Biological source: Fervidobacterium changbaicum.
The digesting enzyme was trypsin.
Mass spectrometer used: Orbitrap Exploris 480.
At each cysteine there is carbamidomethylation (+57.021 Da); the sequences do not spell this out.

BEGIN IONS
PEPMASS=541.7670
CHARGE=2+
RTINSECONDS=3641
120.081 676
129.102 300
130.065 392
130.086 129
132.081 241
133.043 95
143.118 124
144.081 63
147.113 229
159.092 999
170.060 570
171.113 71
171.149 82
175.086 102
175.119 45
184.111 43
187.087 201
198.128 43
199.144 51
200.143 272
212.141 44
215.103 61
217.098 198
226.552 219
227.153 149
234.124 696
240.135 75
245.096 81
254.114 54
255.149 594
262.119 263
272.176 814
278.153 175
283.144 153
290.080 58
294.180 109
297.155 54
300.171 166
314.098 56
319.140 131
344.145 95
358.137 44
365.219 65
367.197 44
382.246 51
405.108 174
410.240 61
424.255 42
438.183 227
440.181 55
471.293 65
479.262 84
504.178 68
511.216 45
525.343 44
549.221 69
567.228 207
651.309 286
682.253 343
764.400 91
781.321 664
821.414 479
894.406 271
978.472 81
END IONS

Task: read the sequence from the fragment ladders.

The precursor is at m/z 541.7670, its charge is 2+, and its neutral mass is 1081.519 Da.

In the y series, reading runs from the C-terminus and begins at water plus a proton (19.018):
y1 147.113: +128.095 = K
y2 294.180: +147.067 = F
y3 365.219: +71.039 = A
y4 479.262: +114.043 = N
y6 651.309: +172.047 = maybe D + G; order not shown
y7 764.400: +113.091 = L/I
y8 821.414: +57.014 = G
End of the y ladder to MH+: 261.11 = maybe F + N; order not shown

b series, read from the N-terminus, beginning at a proton (1.007):
b2 262.119: +261.112 = maybe F + N; order not shown
b3 319.140: +57.021 = G

Combined: <gap 261.112>GL<gap 172.047>NAFK. These steps give only the mass of each gap. Each L may be isoleucine.

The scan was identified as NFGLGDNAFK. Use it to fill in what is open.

261.112 = NF (calculated 261.111)
172.047 = GD (calculated 172.048)
Total: 1081.519 Da calculated, 1081.519 Da from the precursor.

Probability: 99%
Assignments:
- imm(F), 120.081
- y1-H2O, 129.102
- y1-NH3, 130.086
- y1, 147.113
- a2, 234.124
- b2, 262.119
- y2, 294.180
- b3, 319.140
- int. GDNA, 358.137
- y3, 365.219
- y4, 479.262
- y6, 651.309
- y7, 764.400
- y8, 821.414